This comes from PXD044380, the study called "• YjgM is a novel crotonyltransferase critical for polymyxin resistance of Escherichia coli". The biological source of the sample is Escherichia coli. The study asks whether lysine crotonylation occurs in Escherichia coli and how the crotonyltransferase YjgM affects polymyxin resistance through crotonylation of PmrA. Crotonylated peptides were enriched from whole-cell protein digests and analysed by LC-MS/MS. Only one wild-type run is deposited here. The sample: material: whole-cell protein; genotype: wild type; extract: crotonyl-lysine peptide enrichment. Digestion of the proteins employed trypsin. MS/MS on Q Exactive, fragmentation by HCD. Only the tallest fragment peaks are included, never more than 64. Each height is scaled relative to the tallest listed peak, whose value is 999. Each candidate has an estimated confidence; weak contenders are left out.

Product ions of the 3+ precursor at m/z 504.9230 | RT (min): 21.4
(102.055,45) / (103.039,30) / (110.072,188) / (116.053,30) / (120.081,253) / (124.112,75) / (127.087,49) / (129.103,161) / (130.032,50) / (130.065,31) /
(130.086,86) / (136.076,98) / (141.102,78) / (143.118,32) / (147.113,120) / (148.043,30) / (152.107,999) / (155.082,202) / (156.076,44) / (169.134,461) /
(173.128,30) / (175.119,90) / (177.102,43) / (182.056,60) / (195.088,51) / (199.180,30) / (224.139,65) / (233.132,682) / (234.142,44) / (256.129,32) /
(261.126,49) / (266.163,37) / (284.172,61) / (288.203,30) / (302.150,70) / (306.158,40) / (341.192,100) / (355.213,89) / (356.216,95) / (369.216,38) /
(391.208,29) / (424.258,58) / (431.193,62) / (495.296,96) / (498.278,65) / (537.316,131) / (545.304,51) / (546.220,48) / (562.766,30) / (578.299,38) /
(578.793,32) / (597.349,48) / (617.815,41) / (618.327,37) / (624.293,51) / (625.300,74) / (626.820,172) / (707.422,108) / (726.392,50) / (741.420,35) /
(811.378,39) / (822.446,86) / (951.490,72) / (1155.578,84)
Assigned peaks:
| m/z | ion |
|---|---|
| 102.055 | imm. E |
| 110.072 | imm. H |
| 120.081 | imm. F |
| 129.103 | y1-H2O |
| 130.086 | y1-NH3 |
| 147.113 | y1 |
| 233.132 | a2 |
| 261.126 | b2 |
| 266.163 | y2-H2O |
| 284.172 | y2 |
| 302.150 | internal-PGF |
| 341.192 | y3 |
| 391.208 | internal-K[+68.0262]GH |
| 424.258 | internal-GIK[+68.0262]G |
| 431.193 | internal-PGFE |
| 537.316 | y4 |
| 546.220 | internal-PGFED |
| 578.299 | y10^2 |
| 617.815 | y11-H2O^2 |
| 626.820 | y11^2 |
| 707.422 | y6 |
| 822.446 | y7 |
| 951.490 | y8 |
| 1155.578 | y10 |
Best hit: M[+15.9949]IPGFEDGIK[+68.0262]GHK (prob. 99%)
PTMs: oxidation on M1 and crotonylation on K10
Chemical formula: C68H105N17O20S
Calculated mass: 1511.7443 Da
Matched intensity: 44%
Bonds covered: 9 of 12
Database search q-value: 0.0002
Organism: Escherichia coli
Observed mass: 1511.747 Da
Order not fixed by the main ion series: M1-I2, G4-F5, G8-I9